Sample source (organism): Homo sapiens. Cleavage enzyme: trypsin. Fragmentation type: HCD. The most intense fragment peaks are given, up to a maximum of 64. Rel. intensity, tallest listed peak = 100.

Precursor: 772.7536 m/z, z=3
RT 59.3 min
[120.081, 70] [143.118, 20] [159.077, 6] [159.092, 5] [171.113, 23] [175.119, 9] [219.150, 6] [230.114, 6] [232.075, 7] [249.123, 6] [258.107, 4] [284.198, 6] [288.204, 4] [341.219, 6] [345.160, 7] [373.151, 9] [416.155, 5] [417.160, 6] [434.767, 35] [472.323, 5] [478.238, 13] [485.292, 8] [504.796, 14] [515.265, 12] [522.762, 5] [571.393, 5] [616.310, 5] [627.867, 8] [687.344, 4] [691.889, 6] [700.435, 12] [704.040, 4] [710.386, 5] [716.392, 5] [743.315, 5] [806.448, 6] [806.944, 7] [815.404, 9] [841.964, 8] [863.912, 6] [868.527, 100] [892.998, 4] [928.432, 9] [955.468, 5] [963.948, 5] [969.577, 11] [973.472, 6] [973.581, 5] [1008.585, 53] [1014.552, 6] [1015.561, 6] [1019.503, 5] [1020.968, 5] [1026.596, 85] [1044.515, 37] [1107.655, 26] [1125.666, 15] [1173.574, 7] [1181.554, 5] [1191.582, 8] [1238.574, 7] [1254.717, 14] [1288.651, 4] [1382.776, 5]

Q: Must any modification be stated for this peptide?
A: Yes. Mods: carbamylation on the N-terminus.

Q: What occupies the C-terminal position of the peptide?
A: It is arginine (R).

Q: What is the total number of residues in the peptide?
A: The peptide has 24 residues.

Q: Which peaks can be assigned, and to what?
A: 120.081 (imm. F) | 143.118 (internal-IG-CO) | 159.077 (internal-TG) | 171.113 (internal-IG) | 175.119 (y1+) | 230.114 (internal-TAG) | 284.198 (internal-VAL) | 288.204 (y2+) | 434.767 (y8++) | 472.323 (y4+) | 485.292 (y9++) | 504.796 (y10-H2O++) | 515.265 (b5+) | 571.393 (y5+) | 616.310 (b6+) | 627.867 (y12-H2O++) | 687.344 (b7+) | 691.889 (y14-H2O++) | 700.435 (y6+) | 806.448 (y17-H2O++) | 806.944 (y17-NH3++) | 815.404 (b9+) | 841.964 (y18-H2O++) | 868.527 (y8+) | 955.468 (b11-H2O+) | 969.577 (y9+) | 973.472 (b11+) | 1008.585 (y10-H2O+) | 1026.596 (y10+) | 1044.515 (b12+) | 1107.655 (y11-H2O+) | 1125.666 (y11+) | 1173.574 (b13-H2O+) | 1191.582 (b13+) | 1254.717 (y12-H2O+) | 1382.776 (y14-H2O+)

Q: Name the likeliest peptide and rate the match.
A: [+43.0058]-AVIGMTAGATGAFVGTPAEVALIR (confidence 0.99)

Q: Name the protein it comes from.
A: Mitochondrial 2-oxoglutarate/malate carrier protein (SLC25A11, Q02978), residues 123 to 146.

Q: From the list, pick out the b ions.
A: b5, b6, b7, b9, b11, b12 and b13.

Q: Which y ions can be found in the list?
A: y1, y2, y4, y5, y6, y8, y9, y10 and y11.